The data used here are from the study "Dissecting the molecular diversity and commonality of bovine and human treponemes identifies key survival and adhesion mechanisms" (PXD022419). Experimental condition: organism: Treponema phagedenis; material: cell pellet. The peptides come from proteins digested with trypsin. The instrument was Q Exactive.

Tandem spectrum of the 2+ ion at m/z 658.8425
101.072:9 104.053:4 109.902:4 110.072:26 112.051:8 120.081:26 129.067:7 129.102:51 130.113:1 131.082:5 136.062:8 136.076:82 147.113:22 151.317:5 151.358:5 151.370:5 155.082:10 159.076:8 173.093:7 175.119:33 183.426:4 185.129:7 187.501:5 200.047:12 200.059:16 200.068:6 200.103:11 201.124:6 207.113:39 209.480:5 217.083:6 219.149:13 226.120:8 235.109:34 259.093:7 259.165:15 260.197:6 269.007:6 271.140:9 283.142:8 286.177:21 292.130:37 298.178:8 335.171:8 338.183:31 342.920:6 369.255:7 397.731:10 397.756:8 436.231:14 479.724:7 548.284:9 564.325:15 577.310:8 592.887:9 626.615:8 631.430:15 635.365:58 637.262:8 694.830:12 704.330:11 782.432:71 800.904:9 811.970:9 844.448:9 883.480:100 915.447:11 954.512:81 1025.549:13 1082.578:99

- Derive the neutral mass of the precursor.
  First m/z − 1.00728, then × 2: 1315.670 Da.

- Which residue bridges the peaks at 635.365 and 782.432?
  The two peaks differ by 147.067; this matches phenylalanine (F), residue mass 147.068.

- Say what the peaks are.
  175.12: y1 +R
436.23: y3 +FN
564.33: y4 +K
635.37: y5 +A
782.43: y6 +F
883.48: y7 +T
954.51: y8 +A
1025.55: y9 +A
1082.58: y10 +G
577.31: y11++ +A
235.11: b2 +YA
292.13: b3 +G
207.11: a2
101.07: AG-CO internal
129.07: AG internal
155.08: AT-H2O internal
173.09: AT internal
200.10: AGA internal
271.14: AGAA internal
120.08: immonium F
136.08: immonium Y

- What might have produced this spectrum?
  YAGAATFAKFNR - 0.99